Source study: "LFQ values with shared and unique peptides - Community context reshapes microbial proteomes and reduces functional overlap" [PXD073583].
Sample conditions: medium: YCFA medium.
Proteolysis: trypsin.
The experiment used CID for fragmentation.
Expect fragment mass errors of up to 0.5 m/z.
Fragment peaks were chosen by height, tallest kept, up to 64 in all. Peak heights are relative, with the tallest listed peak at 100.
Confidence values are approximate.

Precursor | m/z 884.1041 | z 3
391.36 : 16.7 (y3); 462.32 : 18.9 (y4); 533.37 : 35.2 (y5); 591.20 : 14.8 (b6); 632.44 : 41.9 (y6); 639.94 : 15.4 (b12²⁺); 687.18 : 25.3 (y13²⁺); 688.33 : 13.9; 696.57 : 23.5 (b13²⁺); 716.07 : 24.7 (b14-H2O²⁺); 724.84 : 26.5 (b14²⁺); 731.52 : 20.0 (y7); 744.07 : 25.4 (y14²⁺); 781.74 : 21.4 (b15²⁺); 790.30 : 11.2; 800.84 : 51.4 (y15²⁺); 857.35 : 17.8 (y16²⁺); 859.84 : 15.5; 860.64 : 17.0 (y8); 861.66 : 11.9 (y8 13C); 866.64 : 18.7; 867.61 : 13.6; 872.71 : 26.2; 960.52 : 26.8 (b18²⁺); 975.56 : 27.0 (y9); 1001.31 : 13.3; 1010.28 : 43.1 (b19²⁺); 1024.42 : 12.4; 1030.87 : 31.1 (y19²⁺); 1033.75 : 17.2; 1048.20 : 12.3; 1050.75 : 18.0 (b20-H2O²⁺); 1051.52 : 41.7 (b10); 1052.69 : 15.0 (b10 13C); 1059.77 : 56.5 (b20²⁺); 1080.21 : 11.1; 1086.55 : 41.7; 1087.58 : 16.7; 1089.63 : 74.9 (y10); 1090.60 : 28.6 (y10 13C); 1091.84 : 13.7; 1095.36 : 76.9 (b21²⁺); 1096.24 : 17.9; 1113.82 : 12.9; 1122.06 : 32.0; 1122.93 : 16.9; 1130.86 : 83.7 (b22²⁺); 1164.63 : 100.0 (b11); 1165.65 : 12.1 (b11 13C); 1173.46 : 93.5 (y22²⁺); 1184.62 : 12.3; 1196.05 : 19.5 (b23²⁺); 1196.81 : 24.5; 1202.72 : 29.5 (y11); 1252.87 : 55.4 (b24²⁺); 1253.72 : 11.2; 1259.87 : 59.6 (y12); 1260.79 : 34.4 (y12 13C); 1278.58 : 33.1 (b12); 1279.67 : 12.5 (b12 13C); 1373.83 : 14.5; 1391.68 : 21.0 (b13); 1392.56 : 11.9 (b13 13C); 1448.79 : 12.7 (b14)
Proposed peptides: {"ASM(+15.99)PGMMDTILNLGLNDEVVAAMIK": "65%", "ASMPGM(+15.99)MDTILNLGLNDEVVAAMIK": "25%", "ASMPGMM(+15.99)DTILNLGLNDEVVAAMIK": "5%"}
The peaks do not settle the modification site.
Observed mass: 2649.290 Da